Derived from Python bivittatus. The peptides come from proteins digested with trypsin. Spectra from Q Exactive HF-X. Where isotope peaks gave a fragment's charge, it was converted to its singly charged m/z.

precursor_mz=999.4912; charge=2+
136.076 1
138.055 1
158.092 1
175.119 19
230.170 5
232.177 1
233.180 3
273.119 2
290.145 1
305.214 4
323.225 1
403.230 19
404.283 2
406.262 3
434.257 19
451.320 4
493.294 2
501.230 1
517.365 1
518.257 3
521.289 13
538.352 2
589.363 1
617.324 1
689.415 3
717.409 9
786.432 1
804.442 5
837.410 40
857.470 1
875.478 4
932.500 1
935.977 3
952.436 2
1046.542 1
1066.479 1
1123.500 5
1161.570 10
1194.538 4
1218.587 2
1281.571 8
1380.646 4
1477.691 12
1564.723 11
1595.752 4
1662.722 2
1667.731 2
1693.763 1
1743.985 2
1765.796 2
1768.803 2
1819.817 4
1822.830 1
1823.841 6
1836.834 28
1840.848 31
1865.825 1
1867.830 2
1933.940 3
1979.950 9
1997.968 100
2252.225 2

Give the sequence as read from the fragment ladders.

The 2+ precursor ion, m/z 999.4912, has neutral mass 1996.968 Da.

For the y series, read from the C-terminus and start from water plus a proton (19.018):
y1 175.119: +156.101 = R
y2 290.145: +115.026 = D
y3 403.230: +113.085 = L/I
y4 518.257: +115.027 = D
y5 617.324: +99.067 = V
y7 837.410: +220.086 = perhaps G + Y (order unknown)
y8 952.436: +115.026 = D
y9 1066.479: +114.043 = N
y10 1123.500: +57.021 = G
y11 1194.538: +71.038 = A
y12 1281.571: +87.033 = S
y13 1380.646: +99.075 = V
y14 1477.691: +97.045 = P
y15 1564.723: +87.032 = S
Step from the final y ion to the whole peptide (MH+): 433.25 = E with the terminal +304.21

With a proton (1.007) as the starting point, the b ladder from the N-terminus reads:
b1 434.257: +433.250 = E with the terminal +304.21
b2 521.289: +87.032 = S
b4 717.409: +196.120 = perhaps P + V (order unknown)
b5 804.442: +87.033 = S
b6 875.478: +71.036 = A
b7 932.500: +57.022 = G
b8 1046.542: +114.042 = N
b9 1161.570: +115.028 = D
b10 1218.587: +57.017 = G
b ion 1595.752: +377.165 = residues not identified by this step
Spacing between the final b ion and MH+ minus water: 384.21 = residues not identified by this step

Joining the ladders at b 1218.587 and y 617.324: 163.07 = Y

The peptide comes out as [+304.2071]-ESPVSAGNDGYVDLDR, calculated mass 1996.966 Da. The masses do not tell L from I, so that choice is not read from the ladders.

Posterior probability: 0.99
What each peak is: 175.12 (y1 +R), 290.15 (y2 +D), 403.23 (y3 +L), 518.26 (y4 +D), 617.32 (y5 +V), 837.41 (y7 +GY), 952.44 (y8 +D), 1066.48 (y9 +N), 1123.50 (y10 +G), 1194.54 (y11 +A), 1281.57 (y12 +S), 1380.65 (y13 +V), 1477.69 (y14 +P), 1564.72 (y15 +S), 434.26 (b1 +[+304.2071]-E), 521.29 (b2 +S), 717.41 (b4 +PV), 804.44 (b5 +S), 875.48 (b6 +A), 932.50 (b7 +G), 1046.54 (b8 +N), 1161.57 (b9 +D), 1218.59 (b10 +G), 1595.75 (b13 +YVD), 158.09 (y1-NH3), 273.12 (y2-NH3), 501.23 (y4-NH3), 786.43 (b5-H2O), 857.47 (b6-H2O), 406.26 (a1), 493.29 (a2), 689.42 (a4), 1997.97 (prec), 136.08 (Imm-Y), 305.21 (intact tag)